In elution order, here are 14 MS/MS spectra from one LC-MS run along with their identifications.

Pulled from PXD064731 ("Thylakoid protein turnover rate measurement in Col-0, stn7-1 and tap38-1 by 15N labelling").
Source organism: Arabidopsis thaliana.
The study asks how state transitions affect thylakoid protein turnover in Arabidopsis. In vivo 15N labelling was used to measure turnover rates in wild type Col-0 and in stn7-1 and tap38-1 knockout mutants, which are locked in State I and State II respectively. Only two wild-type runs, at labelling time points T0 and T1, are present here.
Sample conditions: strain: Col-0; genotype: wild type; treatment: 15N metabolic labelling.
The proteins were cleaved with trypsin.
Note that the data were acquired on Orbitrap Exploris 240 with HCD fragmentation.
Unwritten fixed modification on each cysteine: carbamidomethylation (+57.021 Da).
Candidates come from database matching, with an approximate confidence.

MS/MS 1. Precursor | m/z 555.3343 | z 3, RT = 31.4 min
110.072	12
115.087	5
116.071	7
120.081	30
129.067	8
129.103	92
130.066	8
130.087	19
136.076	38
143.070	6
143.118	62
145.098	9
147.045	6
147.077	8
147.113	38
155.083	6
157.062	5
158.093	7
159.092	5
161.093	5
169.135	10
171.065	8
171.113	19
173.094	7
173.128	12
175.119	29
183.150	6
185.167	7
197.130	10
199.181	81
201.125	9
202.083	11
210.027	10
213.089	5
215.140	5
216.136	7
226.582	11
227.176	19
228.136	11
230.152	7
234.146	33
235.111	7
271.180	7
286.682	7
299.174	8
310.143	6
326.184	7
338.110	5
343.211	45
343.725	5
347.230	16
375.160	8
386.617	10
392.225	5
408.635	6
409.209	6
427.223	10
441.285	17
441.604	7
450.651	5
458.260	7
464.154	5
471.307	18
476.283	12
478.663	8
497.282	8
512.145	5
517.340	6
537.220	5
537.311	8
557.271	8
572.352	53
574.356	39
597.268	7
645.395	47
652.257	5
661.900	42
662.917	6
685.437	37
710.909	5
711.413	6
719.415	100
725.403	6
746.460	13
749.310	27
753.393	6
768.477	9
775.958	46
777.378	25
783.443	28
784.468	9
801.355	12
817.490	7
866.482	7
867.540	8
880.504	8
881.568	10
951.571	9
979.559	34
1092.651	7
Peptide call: LLDGIRDPVITKPAR 99%
Peaks accounted for: y13++ (719.415), a2 (199.181), y5 (572.352), y14++ (775.958), y3 (343.211), y12++ (661.900), y6 (685.437), b9 (979.559), y1 (175.119), b7 (783.443), b2 (227.176), y4 (471.307), y8++ (441.285), y8 (881.568), a9 (951.571), b8 (880.504), y12+++ (441.604), y5++ (286.682), b10 (1092.651), y1-NH3 (158.093), y3-NH3 (326.184), y13-NH3++ 13C (711.413), y13-NH3++ (710.909), b7++ (392.225)

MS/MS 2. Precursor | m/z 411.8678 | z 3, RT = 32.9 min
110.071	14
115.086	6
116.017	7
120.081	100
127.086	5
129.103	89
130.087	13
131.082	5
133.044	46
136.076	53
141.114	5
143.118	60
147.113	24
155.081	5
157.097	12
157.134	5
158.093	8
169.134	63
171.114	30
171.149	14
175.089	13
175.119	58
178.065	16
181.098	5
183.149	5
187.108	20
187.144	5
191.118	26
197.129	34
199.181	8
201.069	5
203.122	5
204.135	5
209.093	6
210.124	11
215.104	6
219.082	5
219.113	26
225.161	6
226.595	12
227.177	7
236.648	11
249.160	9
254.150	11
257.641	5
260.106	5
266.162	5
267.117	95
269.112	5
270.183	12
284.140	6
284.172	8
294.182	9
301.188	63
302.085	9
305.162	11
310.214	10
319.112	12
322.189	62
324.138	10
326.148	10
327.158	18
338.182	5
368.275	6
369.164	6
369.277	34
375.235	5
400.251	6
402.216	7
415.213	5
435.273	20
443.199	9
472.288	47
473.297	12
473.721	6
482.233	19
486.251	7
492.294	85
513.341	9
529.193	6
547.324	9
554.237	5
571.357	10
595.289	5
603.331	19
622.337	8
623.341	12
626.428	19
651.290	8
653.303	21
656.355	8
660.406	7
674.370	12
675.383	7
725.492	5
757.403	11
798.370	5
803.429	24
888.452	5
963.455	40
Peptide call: MDVMTGLAMHK 90%
Peaks accounted for: y1-H2O (129.103), y1 (147.113), immonium H (110.071), y1-NH3 (130.087), y7 (757.403), y6 (656.355), y2 (284.172), y4 (486.251), y2-H2O (266.162), y8 (888.452), a2 (219.082), y3 (415.213)

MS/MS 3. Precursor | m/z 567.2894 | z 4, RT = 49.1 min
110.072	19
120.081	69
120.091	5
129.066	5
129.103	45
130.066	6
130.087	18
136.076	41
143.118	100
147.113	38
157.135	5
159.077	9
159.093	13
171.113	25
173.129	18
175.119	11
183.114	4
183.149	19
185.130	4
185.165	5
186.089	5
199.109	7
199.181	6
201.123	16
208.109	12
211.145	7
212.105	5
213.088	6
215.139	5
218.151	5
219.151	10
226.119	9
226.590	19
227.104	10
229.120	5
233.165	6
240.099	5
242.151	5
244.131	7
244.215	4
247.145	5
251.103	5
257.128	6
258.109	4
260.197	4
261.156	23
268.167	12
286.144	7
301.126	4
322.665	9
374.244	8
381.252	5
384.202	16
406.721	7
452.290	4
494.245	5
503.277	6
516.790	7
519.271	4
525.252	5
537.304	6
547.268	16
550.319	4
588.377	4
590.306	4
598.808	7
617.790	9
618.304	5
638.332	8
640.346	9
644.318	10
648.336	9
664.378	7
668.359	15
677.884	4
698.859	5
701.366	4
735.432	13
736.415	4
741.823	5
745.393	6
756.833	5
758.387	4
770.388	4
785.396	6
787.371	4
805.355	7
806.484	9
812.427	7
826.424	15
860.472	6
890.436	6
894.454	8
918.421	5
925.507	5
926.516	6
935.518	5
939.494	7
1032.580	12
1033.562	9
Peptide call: FVHYPPETVEQLWHENLK 99%
Peaks accounted for: immonium F (120.081), y1-H2O (129.103), immonium Y (136.076), y1 (147.113), immonium H (110.072), y1-NH3 (130.087), b3 (384.202), b4 (547.268), y6 (826.424), immonium W (159.093), b5 (644.318), a2 (219.151), y10++ (648.336), y5 (640.346), b5++ (322.665), y3 (374.244), y9++ (598.808), y7 (939.494), y4 (503.277), y11++ (698.859), b2 (247.145), a4 (519.271), y2 (260.197)

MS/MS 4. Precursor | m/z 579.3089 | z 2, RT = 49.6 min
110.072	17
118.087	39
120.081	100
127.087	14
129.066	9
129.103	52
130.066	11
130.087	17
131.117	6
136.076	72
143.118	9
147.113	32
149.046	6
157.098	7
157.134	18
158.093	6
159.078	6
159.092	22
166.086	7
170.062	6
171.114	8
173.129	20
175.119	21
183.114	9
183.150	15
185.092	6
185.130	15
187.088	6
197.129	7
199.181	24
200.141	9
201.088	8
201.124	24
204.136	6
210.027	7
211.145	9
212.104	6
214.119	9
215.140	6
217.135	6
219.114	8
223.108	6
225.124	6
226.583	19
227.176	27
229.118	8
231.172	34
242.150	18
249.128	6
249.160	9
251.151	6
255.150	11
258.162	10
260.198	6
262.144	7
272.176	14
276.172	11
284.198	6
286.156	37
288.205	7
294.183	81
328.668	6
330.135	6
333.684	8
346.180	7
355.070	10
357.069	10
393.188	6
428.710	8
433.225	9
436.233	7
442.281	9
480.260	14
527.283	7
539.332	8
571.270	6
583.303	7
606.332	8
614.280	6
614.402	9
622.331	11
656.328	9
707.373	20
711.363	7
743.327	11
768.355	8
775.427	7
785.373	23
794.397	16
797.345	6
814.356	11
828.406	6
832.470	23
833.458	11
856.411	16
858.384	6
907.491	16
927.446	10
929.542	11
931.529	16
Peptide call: IAENVEEAALV 90%
Peaks accounted for: y1 (118.087), y2 (231.172), b7 (785.373), a2 (157.134), b8 (856.411), b2 (185.130), b9 (927.446), b6 (656.328), b5 (527.283), y3-H2O (284.198)

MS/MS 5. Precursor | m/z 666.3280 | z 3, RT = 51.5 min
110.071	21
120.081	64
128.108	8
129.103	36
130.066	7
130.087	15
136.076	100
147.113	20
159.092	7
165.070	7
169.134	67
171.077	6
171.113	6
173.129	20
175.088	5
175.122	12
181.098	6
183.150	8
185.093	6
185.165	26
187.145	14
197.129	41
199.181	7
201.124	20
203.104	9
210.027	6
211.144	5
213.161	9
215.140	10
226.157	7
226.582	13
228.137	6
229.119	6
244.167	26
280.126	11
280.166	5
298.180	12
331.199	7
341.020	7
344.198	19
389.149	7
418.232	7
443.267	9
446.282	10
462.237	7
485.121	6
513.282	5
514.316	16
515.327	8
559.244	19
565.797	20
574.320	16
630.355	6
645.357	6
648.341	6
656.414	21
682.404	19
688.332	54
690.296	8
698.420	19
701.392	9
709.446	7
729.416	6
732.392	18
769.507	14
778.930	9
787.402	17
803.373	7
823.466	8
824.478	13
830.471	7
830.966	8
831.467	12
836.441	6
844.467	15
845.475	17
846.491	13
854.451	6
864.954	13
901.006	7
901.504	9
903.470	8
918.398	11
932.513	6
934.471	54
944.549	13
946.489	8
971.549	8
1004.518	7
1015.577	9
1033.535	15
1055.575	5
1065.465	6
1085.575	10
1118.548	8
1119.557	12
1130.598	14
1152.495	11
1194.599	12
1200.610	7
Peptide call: RLPFPAYSFDLMHCSR 99%
Peaks accounted for: immonium Y (136.076), immonium F (120.081), immonium H (110.071), b6 (682.404), y4 (559.244), b7 (845.475), b4 (514.316), y1 (175.122), b10 (1194.599), y7 (918.398), y4++ (280.126), y9 (1152.495), y5 (690.296), y6 (803.373), y8 (1065.465), b8 (932.513)

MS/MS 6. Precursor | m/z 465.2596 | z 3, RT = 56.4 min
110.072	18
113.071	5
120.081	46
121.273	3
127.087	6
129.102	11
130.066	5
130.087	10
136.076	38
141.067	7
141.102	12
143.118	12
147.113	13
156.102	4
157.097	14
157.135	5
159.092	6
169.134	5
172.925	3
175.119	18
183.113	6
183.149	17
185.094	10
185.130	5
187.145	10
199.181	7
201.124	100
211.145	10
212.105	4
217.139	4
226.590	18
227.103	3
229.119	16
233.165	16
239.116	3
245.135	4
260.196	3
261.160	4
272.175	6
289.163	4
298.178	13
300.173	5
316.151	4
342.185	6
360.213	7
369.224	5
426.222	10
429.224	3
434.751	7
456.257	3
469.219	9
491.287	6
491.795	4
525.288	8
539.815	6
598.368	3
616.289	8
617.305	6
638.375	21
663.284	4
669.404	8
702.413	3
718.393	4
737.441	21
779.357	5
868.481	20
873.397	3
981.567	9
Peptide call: DISPLMVLVHNR 99%
Peaks accounted for: a2 (201.124), y5 (638.375), y6 (737.441), y7 (868.481), immonium H (110.072), y1 (175.119), b2 (229.119), internal ISP (298.178), y3 (426.222), y8 (981.567), y4 (525.288), y7++ (434.751), y9+++ (360.213), internal PLM (342.185), y9++ (539.815), y8++ (491.287), y6++ (369.224), b3 (316.151), y2 (289.163)

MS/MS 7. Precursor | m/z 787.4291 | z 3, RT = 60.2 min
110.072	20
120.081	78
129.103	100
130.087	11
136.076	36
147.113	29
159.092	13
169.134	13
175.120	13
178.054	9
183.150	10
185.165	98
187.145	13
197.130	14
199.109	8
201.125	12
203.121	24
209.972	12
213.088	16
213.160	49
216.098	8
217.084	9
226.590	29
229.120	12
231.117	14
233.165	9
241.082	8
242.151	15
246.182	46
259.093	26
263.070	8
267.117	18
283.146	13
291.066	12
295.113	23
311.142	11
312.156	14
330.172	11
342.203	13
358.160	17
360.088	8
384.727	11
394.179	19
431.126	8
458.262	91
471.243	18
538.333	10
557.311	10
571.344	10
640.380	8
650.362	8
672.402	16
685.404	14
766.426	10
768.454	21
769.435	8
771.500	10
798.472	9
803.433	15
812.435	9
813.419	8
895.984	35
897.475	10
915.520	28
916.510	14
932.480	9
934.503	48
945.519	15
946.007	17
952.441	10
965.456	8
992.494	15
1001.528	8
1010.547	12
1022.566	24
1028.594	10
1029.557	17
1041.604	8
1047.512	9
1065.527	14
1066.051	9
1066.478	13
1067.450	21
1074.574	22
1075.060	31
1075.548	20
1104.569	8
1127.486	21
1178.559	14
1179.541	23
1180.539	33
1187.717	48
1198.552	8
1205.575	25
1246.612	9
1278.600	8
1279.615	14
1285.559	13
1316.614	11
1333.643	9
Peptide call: LVEEVGSDSEKPGYVGLIELVK 90%
Peaks accounted for: y1-H2O (129.103), a2 (185.165), b2 (213.160), y11 (1187.717), y2 (246.182), immonium Y (136.076), y17++ (895.984), y1 (147.113), b4 (471.243), internal VEE (358.160), b19-H2O++ (992.494), y18++ (945.519), b3 (342.203), y1-NH3 (130.087), y7 (771.500), y20-NH3++ (1066.051), y19-NH3++ (1001.528)

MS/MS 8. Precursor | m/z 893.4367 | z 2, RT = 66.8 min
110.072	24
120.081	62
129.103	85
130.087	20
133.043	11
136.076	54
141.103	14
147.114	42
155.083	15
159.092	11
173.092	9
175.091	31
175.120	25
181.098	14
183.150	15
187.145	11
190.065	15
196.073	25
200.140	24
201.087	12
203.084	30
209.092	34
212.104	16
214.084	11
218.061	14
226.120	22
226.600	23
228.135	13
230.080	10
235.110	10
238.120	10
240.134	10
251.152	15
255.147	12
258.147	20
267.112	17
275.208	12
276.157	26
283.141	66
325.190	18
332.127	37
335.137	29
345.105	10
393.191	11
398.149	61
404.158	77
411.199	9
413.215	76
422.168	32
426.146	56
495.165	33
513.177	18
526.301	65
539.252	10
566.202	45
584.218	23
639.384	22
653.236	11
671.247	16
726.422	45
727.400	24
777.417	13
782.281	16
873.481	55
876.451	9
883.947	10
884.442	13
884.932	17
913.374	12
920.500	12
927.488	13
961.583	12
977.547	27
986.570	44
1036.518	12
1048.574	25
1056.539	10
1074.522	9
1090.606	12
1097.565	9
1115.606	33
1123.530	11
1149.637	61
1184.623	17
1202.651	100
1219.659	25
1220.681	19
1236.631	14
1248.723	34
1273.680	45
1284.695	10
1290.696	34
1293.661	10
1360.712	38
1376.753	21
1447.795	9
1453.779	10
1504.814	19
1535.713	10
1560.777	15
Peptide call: (pyro)-QPGCSASELFSILHEK 99%
Peaks accounted for: y10 (1202.651), y1-H2O (129.103), y3 (413.215), y4 (526.301), immonium F (120.081), a4 (398.149), b4 (426.146), y7 (873.481), b6-H2O (566.202), y11 (1273.680), y6 (726.422), y8 (986.570), y1 (147.114), y12 (1360.712), b2 (209.092), y9 (1115.606), b5-H2O (495.165), y2 (276.157), immonium H (110.072), b6 (584.218), y5 (639.384), y1-NH3 (130.087), y2-H2O (258.147), b5 (513.177), y10-H2O (1184.623), internal HE (267.112), b7 (671.247), b8-H2O (782.281), internal PG (155.083), internal GC-CO (190.065), internal LH (251.152), internal GC (218.061), a2 (181.098), b9 (913.374), immonium C(cam) (133.043), b7-H2O (653.236), a3 (238.120), internal FS (235.110)

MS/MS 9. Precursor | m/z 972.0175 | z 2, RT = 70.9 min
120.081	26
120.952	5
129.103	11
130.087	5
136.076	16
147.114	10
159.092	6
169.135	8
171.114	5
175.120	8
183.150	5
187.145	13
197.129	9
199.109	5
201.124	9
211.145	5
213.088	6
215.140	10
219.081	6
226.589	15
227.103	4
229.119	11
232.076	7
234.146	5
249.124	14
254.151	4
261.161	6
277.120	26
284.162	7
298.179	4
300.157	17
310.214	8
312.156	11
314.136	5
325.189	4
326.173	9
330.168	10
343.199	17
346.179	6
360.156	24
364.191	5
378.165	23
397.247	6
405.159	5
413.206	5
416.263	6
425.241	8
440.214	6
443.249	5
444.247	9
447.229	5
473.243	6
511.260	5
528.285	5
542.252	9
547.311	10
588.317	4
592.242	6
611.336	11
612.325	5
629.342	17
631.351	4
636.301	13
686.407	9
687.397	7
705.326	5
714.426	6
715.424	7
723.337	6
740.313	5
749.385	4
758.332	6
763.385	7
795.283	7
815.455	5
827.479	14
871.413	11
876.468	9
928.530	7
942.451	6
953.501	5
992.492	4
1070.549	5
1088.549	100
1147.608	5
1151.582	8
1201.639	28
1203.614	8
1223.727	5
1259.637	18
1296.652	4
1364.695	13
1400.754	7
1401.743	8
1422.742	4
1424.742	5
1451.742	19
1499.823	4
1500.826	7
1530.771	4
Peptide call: DIAISAIGPIQDLPDYNK 90%
Peaks accounted for: y11 (1259.637), b3 (300.157), immonium Y (136.076), y5 (636.301), y1-H2O (129.103), b2 (229.119), y1 (147.114), a2 (201.124), y2 (261.161), y1-NH3 (130.087), y14 (1530.771), y6 (749.385)

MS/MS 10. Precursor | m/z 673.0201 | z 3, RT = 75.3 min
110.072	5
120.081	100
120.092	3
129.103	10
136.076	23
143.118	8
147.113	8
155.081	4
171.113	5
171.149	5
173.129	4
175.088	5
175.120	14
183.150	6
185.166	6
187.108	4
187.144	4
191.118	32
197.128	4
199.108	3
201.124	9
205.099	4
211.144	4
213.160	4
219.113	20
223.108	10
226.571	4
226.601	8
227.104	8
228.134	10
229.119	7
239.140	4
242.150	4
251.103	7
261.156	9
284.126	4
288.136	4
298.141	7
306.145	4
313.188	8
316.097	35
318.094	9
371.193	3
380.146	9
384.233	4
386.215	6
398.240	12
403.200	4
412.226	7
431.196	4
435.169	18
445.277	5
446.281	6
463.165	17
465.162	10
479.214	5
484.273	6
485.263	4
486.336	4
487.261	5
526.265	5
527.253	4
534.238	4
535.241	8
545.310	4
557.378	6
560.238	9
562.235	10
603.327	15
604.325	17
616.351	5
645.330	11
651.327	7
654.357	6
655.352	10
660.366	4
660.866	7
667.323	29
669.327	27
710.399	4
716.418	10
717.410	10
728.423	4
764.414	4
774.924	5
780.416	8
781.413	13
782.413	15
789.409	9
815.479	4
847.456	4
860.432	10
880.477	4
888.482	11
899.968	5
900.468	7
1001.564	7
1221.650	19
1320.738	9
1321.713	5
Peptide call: FASYEVVGYLVEELRDK 99%
Peaks accounted for: immonium F (120.081), a2 (191.118), immonium Y (136.076), b2 (219.113), y10 (1221.650), y7 (888.482), y1-H2O (129.103), y6 (789.409), y11 (1320.738), internal SYE (380.146), y1 (147.113), y11++ (660.866), y8 (1001.564), y15++ 13C (900.468), internal SYEV (479.214), y13++ (774.924), y15++ (899.968), b3 (306.145), y12++ (710.399), y5 (660.366), y14-H2O++ (847.456), b3-H2O (288.136)

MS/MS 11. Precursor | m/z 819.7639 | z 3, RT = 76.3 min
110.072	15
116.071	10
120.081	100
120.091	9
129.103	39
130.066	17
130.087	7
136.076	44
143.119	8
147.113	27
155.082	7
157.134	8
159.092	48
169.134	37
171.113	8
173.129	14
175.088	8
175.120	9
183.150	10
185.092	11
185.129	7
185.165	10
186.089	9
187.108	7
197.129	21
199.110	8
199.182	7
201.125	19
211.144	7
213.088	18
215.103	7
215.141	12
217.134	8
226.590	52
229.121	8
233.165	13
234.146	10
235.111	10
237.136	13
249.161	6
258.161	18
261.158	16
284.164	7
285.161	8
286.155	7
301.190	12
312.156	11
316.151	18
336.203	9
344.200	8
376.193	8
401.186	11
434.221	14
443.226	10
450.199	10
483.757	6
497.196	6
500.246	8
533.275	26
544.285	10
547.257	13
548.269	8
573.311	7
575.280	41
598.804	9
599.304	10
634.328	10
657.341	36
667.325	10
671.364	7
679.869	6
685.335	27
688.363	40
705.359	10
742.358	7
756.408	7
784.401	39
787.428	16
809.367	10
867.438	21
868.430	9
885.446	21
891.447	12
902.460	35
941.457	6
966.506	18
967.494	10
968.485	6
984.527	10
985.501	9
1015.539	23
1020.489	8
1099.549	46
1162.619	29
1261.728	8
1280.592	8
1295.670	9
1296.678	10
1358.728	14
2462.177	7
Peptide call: VHVDSFVTVDPVFLDVIGQENK 99%
Peaks accounted for: immonium F (120.081), b10 (1099.549), y5 (575.280), y6 (688.363), b7 (784.401), y1-H2O (129.103), internal PV-CO (169.134), a6 (657.341), y8 (902.460), y10 (1162.619), b6 (685.335), y1 (147.113), y9 (1015.539), b8 (885.446), internal PV (197.129), b8-H2O (867.438), internal VT (201.125), internal DP (213.088), b9-H2O (966.506), internal TVD (316.151), y2 (261.158), y7 (787.428), immonium H (110.072), y12 (1358.728), internal VT-CO (173.129), b8-H2O++ (434.221), b2 (237.136), internal VDP (312.156), internal DP-CO (185.092), b12 13C (1296.678), b11++ 13C (599.304), b9 (984.527), b8++ (443.226), internal SF (235.111), b6-H2O (667.325), b11++ (598.804), b12 (1295.670), internal GQ (186.089), b3 (336.203), y4-H2O (500.246), internal IG-CO (143.119), internal PVF (344.200), internal LD (229.121), internal IG (171.113), internal VD-CO (187.108), a7 (756.408), internal VD (215.103), y12-NH3++ (671.364), y1-NH3 (130.087), b9-H2O++ (483.757), y12++ (679.869)

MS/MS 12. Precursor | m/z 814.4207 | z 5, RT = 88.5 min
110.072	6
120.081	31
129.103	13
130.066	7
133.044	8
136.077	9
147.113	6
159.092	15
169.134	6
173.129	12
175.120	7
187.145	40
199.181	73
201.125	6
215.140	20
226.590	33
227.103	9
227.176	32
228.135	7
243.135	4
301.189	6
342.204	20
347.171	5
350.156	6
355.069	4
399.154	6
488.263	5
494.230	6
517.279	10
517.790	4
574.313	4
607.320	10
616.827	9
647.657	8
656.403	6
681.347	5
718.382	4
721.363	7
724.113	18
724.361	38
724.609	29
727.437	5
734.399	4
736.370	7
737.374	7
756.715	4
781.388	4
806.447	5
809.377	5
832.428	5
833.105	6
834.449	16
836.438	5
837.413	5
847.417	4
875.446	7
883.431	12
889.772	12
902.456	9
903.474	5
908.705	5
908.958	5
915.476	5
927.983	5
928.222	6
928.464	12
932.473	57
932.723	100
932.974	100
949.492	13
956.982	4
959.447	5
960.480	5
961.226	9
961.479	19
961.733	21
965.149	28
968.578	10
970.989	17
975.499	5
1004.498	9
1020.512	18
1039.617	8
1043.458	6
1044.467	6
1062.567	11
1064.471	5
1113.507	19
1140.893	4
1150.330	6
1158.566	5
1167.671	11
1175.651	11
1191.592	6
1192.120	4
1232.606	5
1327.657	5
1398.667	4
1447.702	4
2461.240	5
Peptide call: LLDPPLHEFLPEGDLDNIVHELAEETGVKEDEVLSR 99%
Peaks accounted for: a2 (199.181), b2 (227.176), immonium F (120.081), y26+++ (965.149), b3 (342.204), y18++ (1020.512), y17++ (970.989), y24+++ (889.772), b9 (1062.567), b10 (1175.651), y11++ (616.827), y16++ (902.456), y17+++ (647.657), y1 (175.120), y21++ (1191.592), immonium H (110.072), internal PEGD (399.154), y8++ (488.263), b8 (915.476), y12++ (681.347), b22+++ (836.438), y22+++ (832.428), y8 (975.499), y6 (718.382), y14++ (781.388), y25++ (1398.667), y7 (847.417)
Apparently also in the isolation window: TIVDDFKDYADLCFELFGDR/3 at m/z 813.72, with b2 (215.140), y3 (347.171), y5 (607.320), y7 (883.431), y8 (1043.458)

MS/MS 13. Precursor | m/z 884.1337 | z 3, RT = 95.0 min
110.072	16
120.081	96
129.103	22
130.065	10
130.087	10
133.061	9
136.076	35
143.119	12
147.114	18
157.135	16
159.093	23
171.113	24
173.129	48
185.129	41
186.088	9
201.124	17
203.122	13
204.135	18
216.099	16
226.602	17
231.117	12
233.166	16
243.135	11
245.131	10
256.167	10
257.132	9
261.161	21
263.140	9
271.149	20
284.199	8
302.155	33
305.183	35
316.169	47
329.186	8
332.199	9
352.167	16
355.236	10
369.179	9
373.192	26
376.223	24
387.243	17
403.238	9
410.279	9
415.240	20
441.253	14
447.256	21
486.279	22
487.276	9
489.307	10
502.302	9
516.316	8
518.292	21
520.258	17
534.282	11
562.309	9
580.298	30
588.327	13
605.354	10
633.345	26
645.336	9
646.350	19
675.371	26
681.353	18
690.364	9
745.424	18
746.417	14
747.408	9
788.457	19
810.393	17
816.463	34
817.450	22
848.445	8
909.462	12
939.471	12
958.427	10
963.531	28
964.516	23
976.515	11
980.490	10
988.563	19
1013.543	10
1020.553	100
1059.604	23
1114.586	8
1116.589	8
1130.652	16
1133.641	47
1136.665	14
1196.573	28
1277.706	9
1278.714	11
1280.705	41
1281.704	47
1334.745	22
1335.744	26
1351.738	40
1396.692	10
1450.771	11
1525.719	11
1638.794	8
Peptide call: SLQGTVLEIAIESISEAVETPGHNR 90%
Peaks accounted for: a2 (173.129), y5 (580.298), y11 (1196.573), y6 (681.353), b2 (201.124), y7 (810.393), immonium H (110.072), y8 (909.462), y14 (1525.719), y18++ (976.515), y9 (980.490), y13 (1396.692), b4-NH3 (369.179), b3 (329.186), y15 (1638.794)
Apparently also in the isolation window: LAMVAFLGFAVQAAATGK/2 at m/z 883.48, with y1 (147.114), b2 (185.129), y2 (204.135), y3 (305.183), b3 (316.169), y4 (376.223), b4 (415.240), y5 (447.256), b5 (486.279), b6 (633.345), y8 (745.424), y9 (816.463), y10 (963.531), y11 (1020.553), y12 (1133.641), y13 (1280.705), y14 (1351.738)

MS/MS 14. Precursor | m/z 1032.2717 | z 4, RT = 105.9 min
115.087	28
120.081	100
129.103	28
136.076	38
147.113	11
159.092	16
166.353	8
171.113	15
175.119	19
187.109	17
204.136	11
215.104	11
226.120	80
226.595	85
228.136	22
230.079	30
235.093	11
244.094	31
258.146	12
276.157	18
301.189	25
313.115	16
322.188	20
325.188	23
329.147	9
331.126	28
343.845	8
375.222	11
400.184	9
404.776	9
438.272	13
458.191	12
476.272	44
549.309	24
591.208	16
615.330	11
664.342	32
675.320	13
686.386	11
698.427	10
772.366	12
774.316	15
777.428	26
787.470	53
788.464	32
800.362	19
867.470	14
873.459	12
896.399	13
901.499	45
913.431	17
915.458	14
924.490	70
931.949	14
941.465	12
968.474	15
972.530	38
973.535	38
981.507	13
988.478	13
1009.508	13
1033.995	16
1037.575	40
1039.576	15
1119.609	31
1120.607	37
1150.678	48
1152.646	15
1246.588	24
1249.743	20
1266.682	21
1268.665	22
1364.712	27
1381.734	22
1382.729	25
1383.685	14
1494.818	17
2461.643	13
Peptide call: NDTMELTVTDIEKLEQVFSDPQVLNFFANPTITVEK 90%
Peaks accounted for: immonium F (120.081), y7 (787.470), y8 (901.499), y4 (476.272), y9 13C (973.535), y9 (972.530), y10 13C (1120.607), y10 (1119.609), b2 (230.079), b3 (331.126), y1-H2O (129.103), y24++ (1382.729), internal PQV (325.188), y11 (1266.682), y2 (276.157), y26-H2O++ (1494.818), b3-H2O (313.115), b5 (591.208), internal PQVL (438.272), y2-H2O (258.146), y3 (375.222), y1 (147.113)